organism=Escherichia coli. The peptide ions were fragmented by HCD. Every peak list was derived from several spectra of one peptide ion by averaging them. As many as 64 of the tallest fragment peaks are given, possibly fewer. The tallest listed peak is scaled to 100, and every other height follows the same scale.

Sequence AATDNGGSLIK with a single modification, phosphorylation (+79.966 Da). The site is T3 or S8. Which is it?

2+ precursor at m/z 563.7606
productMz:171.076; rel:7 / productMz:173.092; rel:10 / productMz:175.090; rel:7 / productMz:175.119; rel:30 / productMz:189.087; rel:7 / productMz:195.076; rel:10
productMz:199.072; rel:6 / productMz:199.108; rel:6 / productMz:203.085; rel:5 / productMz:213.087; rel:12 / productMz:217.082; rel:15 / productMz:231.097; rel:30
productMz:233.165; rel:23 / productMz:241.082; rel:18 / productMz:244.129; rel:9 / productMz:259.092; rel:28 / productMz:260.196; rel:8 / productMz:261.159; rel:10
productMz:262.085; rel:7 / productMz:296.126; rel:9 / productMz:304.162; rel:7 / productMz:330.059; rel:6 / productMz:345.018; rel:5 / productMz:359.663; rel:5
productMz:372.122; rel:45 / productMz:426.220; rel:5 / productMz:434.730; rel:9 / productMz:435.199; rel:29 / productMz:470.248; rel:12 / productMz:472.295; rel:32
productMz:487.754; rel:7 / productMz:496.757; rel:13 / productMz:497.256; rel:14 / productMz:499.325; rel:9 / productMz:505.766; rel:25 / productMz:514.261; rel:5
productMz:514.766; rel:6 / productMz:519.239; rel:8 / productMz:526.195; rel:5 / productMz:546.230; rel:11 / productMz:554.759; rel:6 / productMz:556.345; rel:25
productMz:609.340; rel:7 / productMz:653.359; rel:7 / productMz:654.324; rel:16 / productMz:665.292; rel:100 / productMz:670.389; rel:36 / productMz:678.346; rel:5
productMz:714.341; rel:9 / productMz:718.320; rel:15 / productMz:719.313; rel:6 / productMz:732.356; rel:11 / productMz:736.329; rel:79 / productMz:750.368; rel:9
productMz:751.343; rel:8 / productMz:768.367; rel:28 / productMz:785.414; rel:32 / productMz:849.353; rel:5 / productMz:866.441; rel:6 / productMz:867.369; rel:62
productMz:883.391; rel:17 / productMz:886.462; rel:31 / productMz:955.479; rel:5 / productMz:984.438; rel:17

ion(s): y6+ at 654.324, y7+ at 768.367 and y8+ at 883.391 | fits: S8 | does not fit: T3. AATDNGGS[Phospho]LIK, modified at S8.

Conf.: 0.99
Peaks accounted for: 260.196 (y2+); 654.324 (y6+); 768.367 (y7+); 883.391 (y8+); 984.438 (y9+); 244.129 (b3+); 499.325 (y5-H3PO4+); 556.345 (y6-H3PO4+); 670.389 (y7-H3PO4+); 751.343 (y7-NH3+); 785.414 (y8-H3PO4+); 886.462 (y9-H3PO4+); 519.239 (y10-H2O++); 514.766 (parent-H3PO4++); 554.759 (parent-H2O++)